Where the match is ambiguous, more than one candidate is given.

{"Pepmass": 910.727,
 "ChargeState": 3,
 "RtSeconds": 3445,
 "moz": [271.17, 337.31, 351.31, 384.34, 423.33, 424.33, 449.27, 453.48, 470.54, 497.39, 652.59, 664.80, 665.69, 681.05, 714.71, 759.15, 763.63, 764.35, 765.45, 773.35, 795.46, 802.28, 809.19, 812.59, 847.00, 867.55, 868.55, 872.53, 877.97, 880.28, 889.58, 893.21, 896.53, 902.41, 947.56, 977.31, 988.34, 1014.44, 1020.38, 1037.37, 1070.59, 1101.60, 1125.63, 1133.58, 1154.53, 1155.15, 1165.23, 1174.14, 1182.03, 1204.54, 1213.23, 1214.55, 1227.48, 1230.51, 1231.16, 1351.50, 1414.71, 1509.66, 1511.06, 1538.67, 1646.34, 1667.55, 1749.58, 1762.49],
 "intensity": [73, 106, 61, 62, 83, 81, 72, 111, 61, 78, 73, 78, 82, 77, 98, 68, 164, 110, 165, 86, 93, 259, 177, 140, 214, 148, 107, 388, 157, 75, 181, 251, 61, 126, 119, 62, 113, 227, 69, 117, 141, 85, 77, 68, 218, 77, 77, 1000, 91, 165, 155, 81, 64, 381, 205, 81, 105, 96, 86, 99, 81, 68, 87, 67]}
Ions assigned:
y20(2+) 1174.14
y21(2+) 1230.51
b21(2+) 1154.53
y6 809.19
y9 1204.54
b15(2+) 763.63
p-H3PO4(3+) 877.97
b12 1213.23
y8 1037.37
y17(2+) 988.34
b14(2+) 714.71
y3 423.33
b13(2+) 664.80
b3 271.17
y8-NH3 1020.38
y12(2+) 759.15
b4 384.34
b19-H3PO4(2+) 977.31
Best candidate: NGVLPDC(+57.02)LTDGADVVS(+79.97)DLEQEEM(+15.99)K
Reliability: very likely
PTMs: carbamidomethylation on C7, phosphorylation on S16 and oxidation on M23
Molecular formula: C108H177N28O48PS2
Calculated monoisotopic mass: 2729.1449 Da
Bonds covered: 10 of 23
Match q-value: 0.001
Protein match: Cilia- and flagella-associated protein 36 (Cfap36, Q8C6E0)
Location: 132-155
Order taken from the database: N1-V3, P5-C7, L8-A12, D17-L18, E19-E21, E22-K24

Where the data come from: This sample is of Mus musculus origin. The sample: run type: fraction series; material: testis; extract: phosphopeptides, SCX-IMAC enrichment; fraction: 3. Enzyme used for proteolysis: trypsin. Note that the data were acquired on LTQ Orbitrap with CID fragmentation. Fragment m/z values are accurate only to about 0.5.